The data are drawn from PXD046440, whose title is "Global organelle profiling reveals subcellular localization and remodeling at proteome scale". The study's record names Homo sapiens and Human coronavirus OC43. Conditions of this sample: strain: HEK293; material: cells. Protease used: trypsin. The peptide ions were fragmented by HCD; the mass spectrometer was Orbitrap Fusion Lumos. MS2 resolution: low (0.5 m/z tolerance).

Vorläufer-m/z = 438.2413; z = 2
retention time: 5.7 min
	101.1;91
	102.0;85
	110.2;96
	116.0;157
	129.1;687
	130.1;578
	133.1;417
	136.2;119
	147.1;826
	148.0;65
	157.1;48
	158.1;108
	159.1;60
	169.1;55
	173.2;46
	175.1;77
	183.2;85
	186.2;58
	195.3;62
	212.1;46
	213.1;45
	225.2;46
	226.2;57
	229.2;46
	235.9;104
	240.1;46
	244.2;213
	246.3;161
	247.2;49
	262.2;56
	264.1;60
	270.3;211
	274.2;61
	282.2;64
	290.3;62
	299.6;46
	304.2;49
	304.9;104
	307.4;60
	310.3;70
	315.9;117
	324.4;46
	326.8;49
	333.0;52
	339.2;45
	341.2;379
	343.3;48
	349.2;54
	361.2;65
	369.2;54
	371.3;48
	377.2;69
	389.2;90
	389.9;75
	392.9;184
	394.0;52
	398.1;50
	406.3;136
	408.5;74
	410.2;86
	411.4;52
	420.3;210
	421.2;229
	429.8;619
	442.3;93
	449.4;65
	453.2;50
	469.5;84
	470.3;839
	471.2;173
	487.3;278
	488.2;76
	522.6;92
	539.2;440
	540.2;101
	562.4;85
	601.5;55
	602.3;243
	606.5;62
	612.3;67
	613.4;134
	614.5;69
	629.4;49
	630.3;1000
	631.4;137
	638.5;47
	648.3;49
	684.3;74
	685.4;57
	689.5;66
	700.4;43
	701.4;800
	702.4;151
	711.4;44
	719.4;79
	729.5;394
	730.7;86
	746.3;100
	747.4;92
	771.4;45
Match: RLAEC(cam)VK
Assignment confidence: 0.98
Modifications: carbamidomethylation on C5; Elemental formula: C36H66N12O11S; Calculated monoisotopic mass: 874.4695 Da; Share of listed intensity explained: 39%; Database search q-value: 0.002; Protein match: Vacuolar protein sorting-associated protein 45 (VPS45, Q9NRW7); Protein positions: 186-192; Taxon: Homo sapiens; Precursor neutral mass: 874.468 Da
What each peak is: 129.1 is a1; 147.1 is y1; 229.2 is y2-NH3; 246.3 is y2; 270.3 is b2; 324.4 is b3-NH3; 341.2 is b3; 389.2 is y3-NH3; 406.3 is y3; 453.2 is b4-NH3; 470.3 is b4; 471.2 is b4 iso1; 606.5 is y5; 612.3 is b5-H2O; 613.4 is b5-NH3; 614.5 is b5-NH3 iso1; 630.3 is b5; 631.4 is b5 iso1; 711.4 is b6-H2O; 719.4 is y6; 729.5 is b6; 730.7 is b6 iso1